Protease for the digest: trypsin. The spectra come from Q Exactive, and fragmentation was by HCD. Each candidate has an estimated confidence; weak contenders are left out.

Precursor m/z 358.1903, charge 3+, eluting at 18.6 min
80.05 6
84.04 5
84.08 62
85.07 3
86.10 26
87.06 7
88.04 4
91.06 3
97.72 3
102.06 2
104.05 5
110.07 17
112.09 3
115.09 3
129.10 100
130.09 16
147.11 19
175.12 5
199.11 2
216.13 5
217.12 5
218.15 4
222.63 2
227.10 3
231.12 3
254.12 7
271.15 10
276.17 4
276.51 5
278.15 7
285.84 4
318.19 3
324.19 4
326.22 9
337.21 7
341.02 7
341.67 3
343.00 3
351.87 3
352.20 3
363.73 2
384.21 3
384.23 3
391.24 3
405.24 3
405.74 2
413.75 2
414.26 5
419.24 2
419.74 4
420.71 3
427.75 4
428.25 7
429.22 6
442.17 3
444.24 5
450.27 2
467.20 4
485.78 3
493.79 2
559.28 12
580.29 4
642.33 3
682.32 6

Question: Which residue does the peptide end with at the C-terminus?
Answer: K = lysine.

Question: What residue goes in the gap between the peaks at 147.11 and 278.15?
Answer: The spacing of 131.04 matches methionine (M), whose residue mass is 131.04.

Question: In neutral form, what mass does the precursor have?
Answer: Take the m/z, subtract 1.00728, multiply what remains by 3, and you get 1071.549 Da.

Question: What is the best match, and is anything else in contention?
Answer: {"SKTNNHIMK": "99%"}

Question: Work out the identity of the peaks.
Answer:
ion	m/z
y(1)	147.11
y(2)	278.15
y(3)	391.24
y(5)	642.33
y(7)^2	429.22
b(2)	216.13
b(6)	682.32
b(6)^2	341.67
y(1)-H2O	129.10
y(1)-NH3	130.09
y(7)-NH3^2	420.71
b(2)-NH3	199.11
int TNNH	467.20
Imm-K-NH3	84.08
Imm-L/I	86.10
Imm-N	87.06
Imm-M	104.05
Imm-H	110.07

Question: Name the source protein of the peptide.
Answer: Heparin cofactor 2 (SERPIND1, P05546), residues 260 to 268.

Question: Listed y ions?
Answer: y1, y2, y3, y5 and y7.

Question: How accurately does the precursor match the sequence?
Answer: m/z (calc) = 358.1904; error = -0.4 ppm.

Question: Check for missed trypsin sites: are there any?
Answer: 1 left uncut: after K2.